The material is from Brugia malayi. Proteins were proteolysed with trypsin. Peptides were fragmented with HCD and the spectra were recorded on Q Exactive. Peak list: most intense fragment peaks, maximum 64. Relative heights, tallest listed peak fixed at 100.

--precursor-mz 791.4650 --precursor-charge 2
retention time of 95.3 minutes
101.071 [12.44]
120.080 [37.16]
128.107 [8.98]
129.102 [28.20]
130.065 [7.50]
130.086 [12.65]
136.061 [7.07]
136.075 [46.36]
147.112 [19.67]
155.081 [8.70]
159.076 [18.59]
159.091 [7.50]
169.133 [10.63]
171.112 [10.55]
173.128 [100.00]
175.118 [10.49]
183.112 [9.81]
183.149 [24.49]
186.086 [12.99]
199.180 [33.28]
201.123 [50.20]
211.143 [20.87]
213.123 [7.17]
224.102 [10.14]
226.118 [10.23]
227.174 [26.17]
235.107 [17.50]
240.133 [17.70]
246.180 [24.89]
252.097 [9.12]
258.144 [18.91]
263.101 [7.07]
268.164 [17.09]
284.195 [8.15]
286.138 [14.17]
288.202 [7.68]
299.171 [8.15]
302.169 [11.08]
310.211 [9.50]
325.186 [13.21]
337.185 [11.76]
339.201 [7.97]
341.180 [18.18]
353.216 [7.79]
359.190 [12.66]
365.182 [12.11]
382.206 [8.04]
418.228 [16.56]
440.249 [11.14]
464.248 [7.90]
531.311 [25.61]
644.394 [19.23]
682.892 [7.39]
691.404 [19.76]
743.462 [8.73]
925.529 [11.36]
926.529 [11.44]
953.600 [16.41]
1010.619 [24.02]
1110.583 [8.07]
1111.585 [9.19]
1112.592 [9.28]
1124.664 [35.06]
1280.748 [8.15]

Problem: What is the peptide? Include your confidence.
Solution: TVTGVNGPLVILGDVK
Conf.: near certain
Competing matches: none in contention

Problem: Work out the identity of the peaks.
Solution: 147.11 = y1, 246.18 = y2, 418.23 = y4, 531.31 = y5, 644.39 = y6, 743.46 = y7, 953.60 = y9, 1010.62 = y10, 1124.66 = y11, 1280.75 = y13, 691.40 = y14 2+, 201.12 = b2, 302.17 = b3, 359.19 = b4, 129.10 = y1-H2O, 130.09 = y1-NH3, 682.89 = y14-NH3 2+, 183.11 = b2-H2O, 341.18 = b4-H2O, 440.25 = b5-H2O, 173.13 = a2, 155.08 = int. GP, 159.08 = int. TG, 171.11 = int. LG, 183.15 = int. PL-CO, 199.18 = int. IL-CO, 211.14 = int. PL, 227.17 = int. IL, 240.13 = int. VTG-H2O, 258.14 = int. VTG, 268.16 = int. GPL, 284.20 = int. ILG, 286.14 = int. LGD, 310.21 = int. PLV, 382.21 = int. NGPL

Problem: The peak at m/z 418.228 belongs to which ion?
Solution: m/z 418.228 = y4; the last 4 residues (GDVK), charge 1+.